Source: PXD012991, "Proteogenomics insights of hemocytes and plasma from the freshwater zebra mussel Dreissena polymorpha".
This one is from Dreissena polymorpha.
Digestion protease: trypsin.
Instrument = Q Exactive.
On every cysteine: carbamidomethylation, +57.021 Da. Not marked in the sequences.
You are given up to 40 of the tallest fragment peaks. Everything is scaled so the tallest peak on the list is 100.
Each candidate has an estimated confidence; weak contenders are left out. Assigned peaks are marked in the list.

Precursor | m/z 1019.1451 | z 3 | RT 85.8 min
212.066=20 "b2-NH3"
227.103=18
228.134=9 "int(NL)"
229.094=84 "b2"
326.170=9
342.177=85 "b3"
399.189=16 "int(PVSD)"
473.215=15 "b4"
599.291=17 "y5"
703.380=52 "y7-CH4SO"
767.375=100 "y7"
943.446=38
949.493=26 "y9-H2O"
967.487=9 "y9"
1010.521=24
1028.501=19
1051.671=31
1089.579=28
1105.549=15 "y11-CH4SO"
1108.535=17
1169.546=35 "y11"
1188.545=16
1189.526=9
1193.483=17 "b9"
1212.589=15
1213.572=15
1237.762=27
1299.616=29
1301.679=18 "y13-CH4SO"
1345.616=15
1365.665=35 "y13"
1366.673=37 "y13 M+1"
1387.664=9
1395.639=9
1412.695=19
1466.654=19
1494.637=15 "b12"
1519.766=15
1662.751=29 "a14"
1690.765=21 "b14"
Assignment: NNLMYAWYDLSTPVPVSDSLPAAM(ox)FSK with a sodium ion in place of a proton (+21.982 Da); the site is not settled
Assignment confidence: 40%
Lower-ranked matches: none found
Neutral mass: 3054.413 Da